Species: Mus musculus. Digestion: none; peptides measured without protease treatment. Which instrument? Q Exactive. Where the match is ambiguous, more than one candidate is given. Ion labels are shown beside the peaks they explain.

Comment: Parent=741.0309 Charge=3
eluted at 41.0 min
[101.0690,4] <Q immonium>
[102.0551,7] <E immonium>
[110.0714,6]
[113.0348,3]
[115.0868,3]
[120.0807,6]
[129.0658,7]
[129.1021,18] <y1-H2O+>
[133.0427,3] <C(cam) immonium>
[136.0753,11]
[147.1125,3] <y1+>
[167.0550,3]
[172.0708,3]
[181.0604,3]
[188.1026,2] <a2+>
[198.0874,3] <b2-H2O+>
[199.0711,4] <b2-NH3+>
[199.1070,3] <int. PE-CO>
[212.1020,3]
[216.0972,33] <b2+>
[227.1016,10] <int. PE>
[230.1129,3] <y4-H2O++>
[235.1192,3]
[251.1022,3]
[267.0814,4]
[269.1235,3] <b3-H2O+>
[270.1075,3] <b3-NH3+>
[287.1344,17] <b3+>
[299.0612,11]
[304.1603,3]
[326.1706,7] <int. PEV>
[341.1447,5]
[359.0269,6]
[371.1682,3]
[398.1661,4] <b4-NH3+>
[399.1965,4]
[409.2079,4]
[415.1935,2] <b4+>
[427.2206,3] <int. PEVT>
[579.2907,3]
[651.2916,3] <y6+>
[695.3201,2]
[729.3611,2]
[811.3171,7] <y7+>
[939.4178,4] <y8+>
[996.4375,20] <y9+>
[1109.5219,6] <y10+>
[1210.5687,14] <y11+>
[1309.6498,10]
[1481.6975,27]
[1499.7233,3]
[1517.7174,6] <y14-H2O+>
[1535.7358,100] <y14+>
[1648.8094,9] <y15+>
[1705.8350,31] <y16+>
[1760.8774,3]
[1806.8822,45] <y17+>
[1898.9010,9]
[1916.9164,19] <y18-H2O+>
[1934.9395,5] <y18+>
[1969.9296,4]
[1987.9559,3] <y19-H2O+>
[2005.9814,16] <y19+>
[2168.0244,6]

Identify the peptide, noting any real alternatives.
1. TNAQTGLPEVTIGKC(+57.02)SSNTDK 0.99